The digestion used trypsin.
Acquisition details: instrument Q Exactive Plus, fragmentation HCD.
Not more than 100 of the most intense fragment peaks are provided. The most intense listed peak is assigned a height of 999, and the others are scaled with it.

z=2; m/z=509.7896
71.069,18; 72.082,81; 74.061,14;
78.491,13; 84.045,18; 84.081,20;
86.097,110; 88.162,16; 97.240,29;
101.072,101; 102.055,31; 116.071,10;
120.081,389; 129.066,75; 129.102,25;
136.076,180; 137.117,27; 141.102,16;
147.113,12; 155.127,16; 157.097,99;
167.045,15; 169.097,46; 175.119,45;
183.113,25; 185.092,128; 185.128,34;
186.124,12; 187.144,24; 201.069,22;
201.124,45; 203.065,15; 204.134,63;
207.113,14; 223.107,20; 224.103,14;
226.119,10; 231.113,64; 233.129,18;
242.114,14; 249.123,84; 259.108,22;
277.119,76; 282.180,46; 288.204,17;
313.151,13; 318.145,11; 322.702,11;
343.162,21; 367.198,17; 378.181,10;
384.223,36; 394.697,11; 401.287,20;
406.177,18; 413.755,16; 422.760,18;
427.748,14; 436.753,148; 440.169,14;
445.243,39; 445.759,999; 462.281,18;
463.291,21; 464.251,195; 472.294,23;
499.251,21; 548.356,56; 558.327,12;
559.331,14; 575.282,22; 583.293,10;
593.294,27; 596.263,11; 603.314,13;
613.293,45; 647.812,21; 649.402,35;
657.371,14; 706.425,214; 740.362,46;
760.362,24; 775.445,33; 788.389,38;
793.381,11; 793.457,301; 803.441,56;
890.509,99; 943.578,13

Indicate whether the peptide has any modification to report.
None.

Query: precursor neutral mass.
Neutral mass = 2 × (m/z − 1.00728) = 1017.565 Da.

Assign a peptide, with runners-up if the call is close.
GAPSGTFLIR (99%)

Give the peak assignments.
445.759 → y(8)^2
120.081 → Imm-F
793.457 → y(7)
706.425 → y(6)
436.753 → y(8)-18^2
185.092 → internal-PS
86.097 → Imm-L/I
101.072 → a(2)
157.097 → internal-PS-28
890.509 → y(8)
249.123 → internal-TF
129.066 → b(2)
231.113 → internal-TF-18
548.356 → y(4)
169.097 → internal-AP
175.119 → y(1)
649.402 → y(5)
775.445 → y(7)-18
343.162 → internal-PSGT
401.287 → y(3)
288.204 → y(2)
141.102 → internal-AP-28
224.103 → internal-PSG-18
242.114 → internal-PSG
74.061 → Imm-T
313.151 → b(4)
603.314 → internal-PSGTFL
226.119 → b(3)

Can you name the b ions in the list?
b2, b3 and b4.

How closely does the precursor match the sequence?
Taking 509.7876 as the calculated m/z, the error equals +3.8 ppm.

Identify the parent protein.
LD42724p (Pi3K21B, O18683), residues 353 to 362.

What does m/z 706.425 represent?
m/z 706.425 is identified as y(6), representing the last 6 residues (GTFLIR), charge 1+.